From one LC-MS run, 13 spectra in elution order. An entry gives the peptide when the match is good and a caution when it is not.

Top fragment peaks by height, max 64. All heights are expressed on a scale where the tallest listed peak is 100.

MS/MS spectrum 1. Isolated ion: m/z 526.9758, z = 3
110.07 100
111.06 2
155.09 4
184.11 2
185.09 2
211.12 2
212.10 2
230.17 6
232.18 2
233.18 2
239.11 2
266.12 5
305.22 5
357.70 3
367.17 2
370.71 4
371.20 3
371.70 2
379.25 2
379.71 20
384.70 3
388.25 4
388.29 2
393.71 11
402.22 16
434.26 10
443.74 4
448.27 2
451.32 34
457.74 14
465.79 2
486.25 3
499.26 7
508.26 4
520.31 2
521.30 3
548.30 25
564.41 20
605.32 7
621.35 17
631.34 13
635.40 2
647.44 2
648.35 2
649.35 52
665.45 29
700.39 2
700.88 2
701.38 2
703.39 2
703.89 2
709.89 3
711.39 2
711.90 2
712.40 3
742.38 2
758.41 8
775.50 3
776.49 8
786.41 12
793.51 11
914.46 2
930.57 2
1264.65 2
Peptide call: [+304.2071]-ENTHQTLK[+304.2071]
ID confidence: 0.99
PTMs: a TMTpro tag on the N-terminus and a TMTpro tag on K8
Explained intensity: 79%
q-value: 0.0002
Annotated peaks: y(1) at 451.32, y(2) at 564.41, y(3) at 665.45, y(4) at 793.51, y(5) at 930.57, y(5)++ at 465.79, b(1) at 434.26, b(2) at 548.30, b(3) at 649.35, b(4) at 786.41, b(4)++ at 393.71, b(5) at 914.46, b(5)++ at 457.74, b(6)++ at 508.26, y(3)-H2O at 647.44, y(4)-H2O at 775.50, y(4)-NH3 at 776.49, y(4)-H2O++ at 388.25, b(3)-H2O at 631.34, b(4)-H2O++ at 384.70, b(6)-H2O++ at 499.26, a(2) at 520.31, a(3) at 621.35, a(4) at 758.41, parent-NH3+++ at 521.30, int(TH-CO) at 211.12, int(TH) at 239.11, int(HQ) at 266.12, int(THQ) at 367.17, Imm-H at 110.07, whole tag at 305.22

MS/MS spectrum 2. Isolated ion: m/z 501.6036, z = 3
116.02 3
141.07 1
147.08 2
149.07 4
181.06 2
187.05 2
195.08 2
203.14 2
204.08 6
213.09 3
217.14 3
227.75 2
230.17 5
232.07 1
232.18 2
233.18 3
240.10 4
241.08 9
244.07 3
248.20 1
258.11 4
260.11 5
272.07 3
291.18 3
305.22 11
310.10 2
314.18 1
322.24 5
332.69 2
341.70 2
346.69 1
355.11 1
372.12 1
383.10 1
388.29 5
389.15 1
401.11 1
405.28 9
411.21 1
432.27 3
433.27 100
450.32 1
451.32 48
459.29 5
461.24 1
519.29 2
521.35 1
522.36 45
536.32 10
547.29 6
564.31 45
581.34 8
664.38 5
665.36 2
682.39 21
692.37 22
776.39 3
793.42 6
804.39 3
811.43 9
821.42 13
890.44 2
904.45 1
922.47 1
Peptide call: [+304.2071]-QMQEC[+57.0215]AK[+304.2071]
ID confidence: 0.99
PTMs: a TMTpro tag on the N-terminus, carbamidomethylation on C5 and a TMTpro tag on K7
Explained intensity: 78%
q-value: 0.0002
Annotated peaks: y(1) at 451.32, y(2) at 522.36, y(3) at 682.39, y(3)++ at 341.70, y(4) at 811.43, b(1) at 433.27, b(2) at 564.31, b(3) at 692.37, b(4) at 821.42, y(3)-NH3 at 665.36, y(4)-H2O at 793.42, y(5)-NH3 at 922.47, y(5)-H2O++ at 461.24, b(2)-NH3 at 547.29, b(4)-NH3 at 804.39, a(1) at 405.28, a(2) at 536.32, a(3) at 664.38, int(C[+57.0215]A-CO) at 204.08, int(C[+57.0215]A) at 232.07, int(QE-H2O) at 240.10, int(QE) at 258.11, int(MQ) at 260.11, int(MQE) at 389.15, whole tag at 305.22

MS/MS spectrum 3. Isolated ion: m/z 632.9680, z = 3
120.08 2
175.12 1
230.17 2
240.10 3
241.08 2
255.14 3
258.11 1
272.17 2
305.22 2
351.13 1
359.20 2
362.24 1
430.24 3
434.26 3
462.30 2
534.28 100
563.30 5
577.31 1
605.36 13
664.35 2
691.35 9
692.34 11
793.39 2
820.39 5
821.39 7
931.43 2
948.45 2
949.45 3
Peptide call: [+304.2071]-EEEEQQEGGFASPR
ID confidence: 0.99
PTMs: a TMTpro tag on the N-terminus
Explained intensity: 35%
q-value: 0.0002
Annotated peaks: y(1) at 175.12, y(2) at 272.17, y(3) at 359.20, y(4) at 430.24, y(5) at 577.31, y(7) at 691.35, y(8) at 820.39, y(9) at 948.45, b(1) at 434.26, b(2) at 563.30, b(3) at 692.34, b(4) at 821.39, b(5) at 949.45, y(2)-NH3 at 255.14, b(5)-H2O at 931.43, a(3) at 664.35, a(4) at 793.39, Imm-F at 120.08, whole tag at 305.22

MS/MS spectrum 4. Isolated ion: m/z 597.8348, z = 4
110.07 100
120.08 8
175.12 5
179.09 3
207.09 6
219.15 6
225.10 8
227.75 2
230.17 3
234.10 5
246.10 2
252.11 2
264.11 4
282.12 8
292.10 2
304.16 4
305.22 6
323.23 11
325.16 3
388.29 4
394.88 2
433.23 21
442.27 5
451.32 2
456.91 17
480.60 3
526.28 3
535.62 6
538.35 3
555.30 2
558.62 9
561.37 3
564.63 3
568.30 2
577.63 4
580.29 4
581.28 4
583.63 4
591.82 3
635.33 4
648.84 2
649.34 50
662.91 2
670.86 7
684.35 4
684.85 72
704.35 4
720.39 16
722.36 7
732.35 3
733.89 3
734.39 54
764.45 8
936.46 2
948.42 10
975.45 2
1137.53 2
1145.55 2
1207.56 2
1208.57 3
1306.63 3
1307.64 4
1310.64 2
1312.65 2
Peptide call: [+304.2071]-NSESVDQGAK[+304.2071]PESK[+304.2071]
ID confidence: 0.90
PTMs: a TMTpro tag on the N-terminus, a TMTpro tag on K10 and a TMTpro tag on K14
Explained intensity: 8%
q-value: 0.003
Annotated peaks: y(1) at 451.32, y(2) at 538.35, y(4) at 764.45, y(7)++ at 662.91, y(7)+++ at 442.27, b(3) at 635.33, b(4) at 722.36, b(6) at 936.46, b(4)-H2O at 704.35, whole tag at 305.22

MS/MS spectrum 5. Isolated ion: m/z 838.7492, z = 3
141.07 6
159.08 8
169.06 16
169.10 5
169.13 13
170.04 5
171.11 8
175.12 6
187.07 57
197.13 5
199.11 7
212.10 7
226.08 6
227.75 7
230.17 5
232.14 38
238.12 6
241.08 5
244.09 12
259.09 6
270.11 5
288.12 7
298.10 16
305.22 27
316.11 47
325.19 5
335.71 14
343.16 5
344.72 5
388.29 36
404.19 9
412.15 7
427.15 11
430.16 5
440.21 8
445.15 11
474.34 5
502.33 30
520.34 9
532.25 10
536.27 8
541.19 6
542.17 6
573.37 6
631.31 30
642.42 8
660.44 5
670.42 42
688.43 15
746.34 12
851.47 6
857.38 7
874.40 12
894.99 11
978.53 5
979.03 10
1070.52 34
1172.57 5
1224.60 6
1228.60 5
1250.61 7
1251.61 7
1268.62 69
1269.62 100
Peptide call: [+42.0106]-SGEENPASK[+304.2071]PTPVQDVQGDGR
ID confidence: 0.99
PTMs: acetylation on the N-terminus and a TMTpro tag on K9
Explained intensity: 79%
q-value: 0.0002
Annotated peaks: y(1) at 175.12, y(2) at 232.14, y(4) at 404.19, y(5) at 532.25, y(6) at 631.31, y(7) at 746.34, y(8) at 874.40, y(10) at 1070.52, y(12) at 1268.62, y(16)++ at 978.53, b(2) at 187.07, b(3) at 316.11, b(4) at 445.15, y(8)-NH3 at 857.38, y(12)-H2O at 1250.61, b(2)-H2O at 169.06, b(3)-H2O at 298.10, b(4)-H2O at 427.15, b(5)-H2O at 541.19, b(5)-NH3 at 542.17, b(9)-H2O at 1228.60, a(2) at 159.08, a(3) at 288.12, int(PA) at 169.10, int(PV-CO) at 169.13, int(PT-CO) at 171.11, int(PV) at 197.13, int(PT) at 199.11, int(NP) at 212.10, int(EN-H2O) at 226.08, int(EE-H2O) at 241.08, int(EN) at 244.09, int(EE) at 259.09, int(PVQ) at 325.19, int(VQD) at 343.16, int(GEEN) at 430.16, int(PVQD) at 440.21, int(SK[+304.2071]-H2O) at 502.33, int(SK[+304.2071]) at 520.34, int(PASK[+304.2071]) at 688.43, whole tag at 305.22, y(16)++ isotope at 979.03, y(12)-H2O isotope at 1251.61, y(12) isotope at 1269.62

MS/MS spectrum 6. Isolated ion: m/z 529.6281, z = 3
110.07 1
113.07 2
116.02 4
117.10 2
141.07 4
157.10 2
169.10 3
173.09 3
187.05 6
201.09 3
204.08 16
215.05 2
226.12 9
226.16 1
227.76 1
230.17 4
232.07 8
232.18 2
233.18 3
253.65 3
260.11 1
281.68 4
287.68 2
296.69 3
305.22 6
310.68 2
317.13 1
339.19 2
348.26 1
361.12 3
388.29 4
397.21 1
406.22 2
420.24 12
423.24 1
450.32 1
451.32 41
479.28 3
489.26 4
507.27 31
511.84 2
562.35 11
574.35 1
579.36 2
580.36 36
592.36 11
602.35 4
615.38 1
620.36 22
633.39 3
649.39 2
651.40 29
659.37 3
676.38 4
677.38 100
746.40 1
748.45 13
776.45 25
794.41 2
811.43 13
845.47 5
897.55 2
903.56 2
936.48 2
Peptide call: [+304.2071]-DSIGVC[+57.0215]AEK[+304.2071]
ID confidence: 0.99
PTMs: a TMTpro tag on the N-terminus, carbamidomethylation on C6 and a TMTpro tag on K9
Explained intensity: 84%
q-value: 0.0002
Annotated peaks: y(1) at 451.32, y(1)++ at 226.16, y(2) at 580.36, y(3) at 651.40, y(4) at 811.43, y(4)++ at 406.22, b(1) at 420.24, b(2) at 507.27, b(3) at 620.36, b(4) at 677.38, b(5) at 776.45, b(6) at 936.48, y(2)-H2O at 562.35, y(2)-H2O++ at 281.68, y(3)-H2O at 633.39, y(4)-NH3 at 794.41, y(4)-H2O++ at 397.21, b(2)-H2O at 489.26, b(3)-H2O at 602.35, b(4)-H2O at 659.37, a(2) at 479.28, a(3) at 592.36, a(4) at 649.39, a(5) at 748.45, int(GV) at 157.10, int(AE-CO) at 173.09, int(AE) at 201.09, int(C[+57.0215]A-CO) at 204.08, int(C[+57.0215]A) at 232.07, int(VC[+57.0215]) at 260.11, int(GVC[+57.0215]) at 317.13, int(C[+57.0215]AE) at 361.12, whole tag at 305.22

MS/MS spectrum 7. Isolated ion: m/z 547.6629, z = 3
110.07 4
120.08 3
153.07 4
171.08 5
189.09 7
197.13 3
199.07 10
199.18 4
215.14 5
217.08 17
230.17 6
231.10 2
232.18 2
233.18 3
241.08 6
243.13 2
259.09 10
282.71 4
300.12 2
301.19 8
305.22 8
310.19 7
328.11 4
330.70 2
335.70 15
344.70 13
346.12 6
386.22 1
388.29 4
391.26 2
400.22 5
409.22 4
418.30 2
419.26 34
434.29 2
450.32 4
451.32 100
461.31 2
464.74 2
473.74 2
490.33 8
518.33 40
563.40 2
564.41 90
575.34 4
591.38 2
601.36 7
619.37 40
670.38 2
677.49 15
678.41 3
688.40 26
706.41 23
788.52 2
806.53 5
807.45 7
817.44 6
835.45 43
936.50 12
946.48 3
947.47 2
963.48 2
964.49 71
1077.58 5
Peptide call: [+304.2071]-NVTSEEILK[+304.2071]
ID confidence: 0.99
PTMs: a TMTpro tag on the N-terminus and a TMTpro tag on K9
Explained intensity: 85%
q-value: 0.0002
Annotated peaks: y(1) at 451.32, y(2) at 564.41, y(2)++ at 282.71, y(3) at 677.49, y(4) at 806.53, b(1) at 419.26, b(2) at 518.33, b(3) at 619.37, b(4) at 706.41, b(5) at 835.45, b(6) at 964.49, b(7) at 1077.58, y(1)-NH3 at 434.29, y(4)-H2O at 788.52, b(3)-H2O at 601.36, b(4)-H2O at 688.40, b(5)-H2O at 817.44, b(6)-H2O at 946.48, b(6)-NH3 at 947.47, a(1) at 391.26, a(2) at 490.33, a(3) at 591.38, a(4) at 678.41, a(5) at 807.45, a(6) at 936.50, int(TS-H2O) at 171.08, int(TS) at 189.09, int(SE-H2O) at 199.07, int(EI-CO) at 215.14, int(SE) at 217.08, int(EE-CO) at 231.10, int(EE-H2O) at 241.08, int(EI) at 243.13, int(EE) at 259.09, int(SEE-H2O) at 328.11, int(SEE) at 346.12, whole tag at 305.22

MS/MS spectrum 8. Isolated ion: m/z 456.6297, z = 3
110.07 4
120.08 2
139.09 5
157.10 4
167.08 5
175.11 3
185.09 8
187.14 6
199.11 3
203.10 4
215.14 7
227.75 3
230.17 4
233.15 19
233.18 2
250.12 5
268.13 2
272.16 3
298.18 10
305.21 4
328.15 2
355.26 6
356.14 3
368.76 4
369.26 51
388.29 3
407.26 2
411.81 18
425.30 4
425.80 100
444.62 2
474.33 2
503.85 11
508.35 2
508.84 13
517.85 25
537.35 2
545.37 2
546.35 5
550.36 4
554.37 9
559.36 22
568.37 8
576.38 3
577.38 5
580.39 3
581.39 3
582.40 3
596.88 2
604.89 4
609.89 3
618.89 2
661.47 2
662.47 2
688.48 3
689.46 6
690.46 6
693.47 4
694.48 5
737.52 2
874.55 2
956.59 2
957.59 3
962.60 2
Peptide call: [+304.2071]-K[+304.2071]LPSTTL
ID confidence: 0.99
PTMs: a TMTpro tag on the N-terminus and a TMTpro tag on K1
Explained intensity: 63%
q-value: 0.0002
Annotated peaks: y(2) at 233.15, b(1) at 737.52, b(1)++ at 369.26, b(2)++ at 425.80, b(3)++ at 474.33, b(4)++ at 517.85, b(5)++ at 568.37, b(6)++ at 618.89, y(2)-H2O at 215.14, b(4)-H2O++ at 508.84, b(5)-H2O++ at 559.36, b(6)-H2O++ at 609.89, int(PS-CO) at 157.10, int(PS-H2O) at 167.08, int(TT-CO) at 175.11, int(PS) at 185.09, int(TT) at 203.10, int(LPS) at 298.18, whole tag at 305.21

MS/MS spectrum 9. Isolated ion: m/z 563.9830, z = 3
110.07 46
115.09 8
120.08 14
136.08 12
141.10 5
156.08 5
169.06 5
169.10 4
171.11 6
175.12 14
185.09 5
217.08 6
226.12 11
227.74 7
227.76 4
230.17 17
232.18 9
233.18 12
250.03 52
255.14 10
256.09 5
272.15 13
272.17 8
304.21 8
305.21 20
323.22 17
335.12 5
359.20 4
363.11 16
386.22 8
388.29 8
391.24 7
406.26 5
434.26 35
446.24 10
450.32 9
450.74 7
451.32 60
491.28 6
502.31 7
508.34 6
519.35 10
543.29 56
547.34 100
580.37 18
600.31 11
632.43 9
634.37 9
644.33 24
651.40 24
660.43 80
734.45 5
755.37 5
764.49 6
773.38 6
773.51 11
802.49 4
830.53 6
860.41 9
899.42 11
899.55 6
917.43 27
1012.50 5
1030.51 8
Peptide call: [+304.2071]-ELILGSETPSSPR
ID confidence: 0.99
PTMs: a TMTpro tag on the N-terminus
Explained intensity: 53%
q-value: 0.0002
Annotated peaks: y(1) at 175.12, y(2) at 272.17, y(3) at 359.20, y(4) at 446.24, y(5) at 543.29, y(5)++ at 272.15, y(6) at 644.33, y(7) at 773.38, y(8) at 860.41, y(9) at 917.43, y(10) at 1030.51, b(1) at 434.26, b(2) at 547.34, b(3) at 660.43, b(4) at 773.51, b(5) at 830.53, y(2)-NH3 at 255.14, y(7)-H2O at 755.37, y(9)-H2O at 899.42, y(10)-H2O at 1012.50, b(6)-H2O at 899.55, a(1) at 406.26, a(2) at 519.35, a(3) at 632.43, int(LG) at 171.11, int(PS) at 185.09, int(SE) at 217.08, whole tag at 305.21

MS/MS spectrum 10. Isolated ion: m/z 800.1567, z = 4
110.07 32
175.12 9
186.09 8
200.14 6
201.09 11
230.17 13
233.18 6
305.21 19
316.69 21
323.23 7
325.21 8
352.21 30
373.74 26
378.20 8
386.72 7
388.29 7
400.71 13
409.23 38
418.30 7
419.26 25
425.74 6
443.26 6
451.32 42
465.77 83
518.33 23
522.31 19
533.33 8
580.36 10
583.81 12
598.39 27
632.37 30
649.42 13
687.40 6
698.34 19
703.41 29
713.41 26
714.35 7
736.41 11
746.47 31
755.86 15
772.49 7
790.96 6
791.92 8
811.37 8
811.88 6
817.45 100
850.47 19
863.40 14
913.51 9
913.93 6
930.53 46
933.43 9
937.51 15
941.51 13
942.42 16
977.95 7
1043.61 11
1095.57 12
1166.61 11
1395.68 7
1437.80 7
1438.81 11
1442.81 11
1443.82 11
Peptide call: [+304.2071]-NVNANLLAEAGTSQDGGDAGTSHDFK[+304.2071]
ID confidence: 0.99
PTMs: a TMTpro tag on the N-terminus and a TMTpro tag on K26
Explained intensity: 55%
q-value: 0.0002
Annotated peaks: y(1) at 451.32, y(2) at 598.39, y(3) at 713.41, y(4) at 850.47, y(4)++ at 425.74, y(5) at 937.51, y(7) at 1095.57, y(8) at 1166.61, y(8)++ at 583.81, y(11) at 1395.68, y(11)++ at 698.34, y(12)++ at 755.86, y(14)++ at 863.40, y(15)++ at 913.93, y(17)++ at 977.95, b(1) at 419.26, b(2) at 518.33, b(3) at 632.37, b(4) at 703.41, b(5) at 817.45, b(6) at 930.53, b(7) at 1043.61, y(13)-NH3++ at 811.37, y(16)-H2O++ at 933.43, b(6)-NH3 at 913.51, int(NA) at 186.09, int(AE) at 201.09, Imm-H at 110.07, whole tag at 305.21

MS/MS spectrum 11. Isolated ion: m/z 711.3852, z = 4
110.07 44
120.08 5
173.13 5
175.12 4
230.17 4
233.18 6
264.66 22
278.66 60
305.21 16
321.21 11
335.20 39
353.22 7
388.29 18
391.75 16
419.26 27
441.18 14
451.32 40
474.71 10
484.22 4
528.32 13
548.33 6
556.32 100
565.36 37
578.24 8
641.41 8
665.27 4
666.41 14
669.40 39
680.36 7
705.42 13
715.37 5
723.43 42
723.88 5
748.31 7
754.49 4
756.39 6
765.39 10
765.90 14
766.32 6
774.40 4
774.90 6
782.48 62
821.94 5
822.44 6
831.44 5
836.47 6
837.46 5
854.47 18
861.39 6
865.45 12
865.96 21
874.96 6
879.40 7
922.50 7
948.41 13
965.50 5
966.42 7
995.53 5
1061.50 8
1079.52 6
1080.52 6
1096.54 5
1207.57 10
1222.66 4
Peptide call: [+304.2071]-NHILPPMDHSTISLQMGTNK[+304.2071]
ID confidence: 0.99
PTMs: a TMTpro tag on the N-terminus and a TMTpro tag on K20
Explained intensity: 79%
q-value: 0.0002
Annotated peaks: y(1) at 451.32, y(2) at 565.36, y(3) at 666.41, y(4) at 723.43, y(5) at 854.47, b(1) at 419.26, b(2) at 556.32, b(2)++ at 278.66, b(3) at 669.40, b(3)++ at 335.20, b(4) at 782.48, b(4)++ at 391.75, b(8) at 1222.66, b(9)++ at 680.36, b(10)++ at 723.88, b(11)++ at 774.40, y(2)-NH3 at 548.33, y(4)-H2O at 705.42, y(4)-H2O++ at 353.22, y(5)-H2O at 836.47, y(6)-NH3 at 965.50, b(10)-NH3++ at 715.37, b(11)-H2O++ at 765.39, b(11)-NH3++ at 765.90, b(12)-H2O++ at 821.94, b(12)-NH3++ at 822.44, b(13)-H2O++ at 865.45, b(13)-NH3++ at 865.96, b(14)-NH3++ at 922.50, a(2) at 528.32, a(3) at 641.41, a(4) at 754.49, int(PPMD) at 441.18, int(PPMDH) at 578.24, int(PPMDHS) at 665.27, Imm-H at 110.07, whole tag at 305.21, b(11)++ isotope at 774.90

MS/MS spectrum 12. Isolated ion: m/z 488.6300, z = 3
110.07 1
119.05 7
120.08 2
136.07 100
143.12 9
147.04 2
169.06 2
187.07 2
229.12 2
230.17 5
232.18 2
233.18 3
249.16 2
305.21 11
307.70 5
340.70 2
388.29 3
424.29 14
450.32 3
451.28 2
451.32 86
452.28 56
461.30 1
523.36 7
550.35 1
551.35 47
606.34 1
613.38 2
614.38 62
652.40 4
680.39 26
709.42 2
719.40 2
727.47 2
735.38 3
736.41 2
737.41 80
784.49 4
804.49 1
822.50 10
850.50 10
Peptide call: [+304.2071]-FVEGLYK[+304.2071]
ID confidence: 0.50
Could also be: [+304.2071]-FVEGIYK[+304.2071] 0.50
Annotated peaks, taking the likeliest candidate: y(1) at 451.32, y(2) at 614.38, y(2)++ at 307.70, y(3) at 727.47, y(4) at 784.49, b(1) at 452.28, b(2) at 551.35, b(3) at 680.39, b(4) at 737.41, b(5) at 850.50, b(4)-H2O at 719.40, a(1) at 424.29, a(2) at 523.36, a(3) at 652.40, a(4) at 709.42, a(5) at 822.50, int(EG-H2O) at 169.06, int(EG) at 187.07, int(VE) at 229.12, Imm-F at 120.08, Imm-Y at 136.07, whole tag at 305.21

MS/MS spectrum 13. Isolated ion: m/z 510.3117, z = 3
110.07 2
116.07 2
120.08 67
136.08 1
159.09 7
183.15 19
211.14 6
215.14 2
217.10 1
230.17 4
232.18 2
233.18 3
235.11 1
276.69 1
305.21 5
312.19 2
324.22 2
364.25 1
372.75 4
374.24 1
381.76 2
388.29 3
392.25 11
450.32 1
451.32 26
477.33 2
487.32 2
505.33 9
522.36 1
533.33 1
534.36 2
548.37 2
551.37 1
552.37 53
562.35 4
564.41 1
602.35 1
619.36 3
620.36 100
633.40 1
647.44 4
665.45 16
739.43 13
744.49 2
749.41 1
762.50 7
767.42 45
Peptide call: [+304.2071]-SIDFPLTK[+304.2071]
ID confidence: 0.99
PTMs: a TMTpro tag on the N-terminus and a TMTpro tag on K8
Explained intensity: 90%
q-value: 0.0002
Annotated peaks: y(1) at 451.32, y(2) at 552.37, y(2)++ at 276.69, y(3) at 665.45, y(4) at 762.50, y(4)++ at 381.76, b(1) at 392.25, b(2) at 505.33, b(3) at 620.36, b(4) at 767.42, y(3)-H2O at 647.44, y(3)-H2O++ at 324.22, y(4)-H2O at 744.49, y(4)-H2O++ at 372.75, b(2)-H2O at 487.32, b(3)-H2O at 602.35, b(4)-H2O at 749.41, a(1) at 364.25, a(2) at 477.33, a(4) at 739.43, int(PL-CO) at 183.15, int(PL) at 211.14, int(LT) at 215.14, int(PLT) at 312.19, Imm-F at 120.08, whole tag at 305.21

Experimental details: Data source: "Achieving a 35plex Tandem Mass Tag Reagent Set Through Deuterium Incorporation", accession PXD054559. The sample was taken from Homo sapiens. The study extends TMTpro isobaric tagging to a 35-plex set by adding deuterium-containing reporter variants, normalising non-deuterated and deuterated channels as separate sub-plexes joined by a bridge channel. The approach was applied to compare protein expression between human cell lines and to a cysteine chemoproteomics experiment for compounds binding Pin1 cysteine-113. The sample: material: cells. Proteolytic enzyme: trypsin. The spectra were recorded with HCD fragmentation.